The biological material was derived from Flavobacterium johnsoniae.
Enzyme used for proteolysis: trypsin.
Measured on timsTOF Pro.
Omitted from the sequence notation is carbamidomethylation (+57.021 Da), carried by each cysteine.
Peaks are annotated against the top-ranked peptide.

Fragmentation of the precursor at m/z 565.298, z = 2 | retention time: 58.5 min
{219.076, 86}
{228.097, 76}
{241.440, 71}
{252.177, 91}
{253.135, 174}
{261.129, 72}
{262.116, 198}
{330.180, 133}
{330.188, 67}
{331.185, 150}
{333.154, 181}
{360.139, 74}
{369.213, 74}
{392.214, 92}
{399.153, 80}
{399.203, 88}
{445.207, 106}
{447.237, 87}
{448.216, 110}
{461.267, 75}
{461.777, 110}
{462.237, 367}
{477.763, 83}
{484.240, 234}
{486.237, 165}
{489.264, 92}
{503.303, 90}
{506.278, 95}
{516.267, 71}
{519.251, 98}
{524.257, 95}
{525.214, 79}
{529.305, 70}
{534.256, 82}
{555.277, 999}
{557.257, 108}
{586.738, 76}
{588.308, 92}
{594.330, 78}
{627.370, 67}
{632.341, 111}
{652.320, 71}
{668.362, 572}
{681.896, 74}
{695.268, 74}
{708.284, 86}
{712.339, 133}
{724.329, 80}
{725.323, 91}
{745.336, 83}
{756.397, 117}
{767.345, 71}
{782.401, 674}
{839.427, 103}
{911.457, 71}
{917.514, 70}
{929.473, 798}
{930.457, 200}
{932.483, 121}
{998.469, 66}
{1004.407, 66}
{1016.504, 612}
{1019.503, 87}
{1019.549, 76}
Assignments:
m/z 330.180: b3-H2O+
m/z 445.207: b4-NH3+
m/z 462.237: b4+
m/z 484.240: y4+
m/z 555.277: y5+
m/z 668.362: y6+
m/z 782.401: y7+
m/z 911.457: y8-H2O+
m/z 929.473: y8+
m/z 1016.504: y9+
Shortlist:
1. LSFNIASSYK | near certain
PTMs: none
Monoisotopic mass: 1128.5815 Da
Explained intensity: 47%
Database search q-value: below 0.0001
Taxon: Flavobacterium johnsoniae
Order not shown by the fragments: S7-K10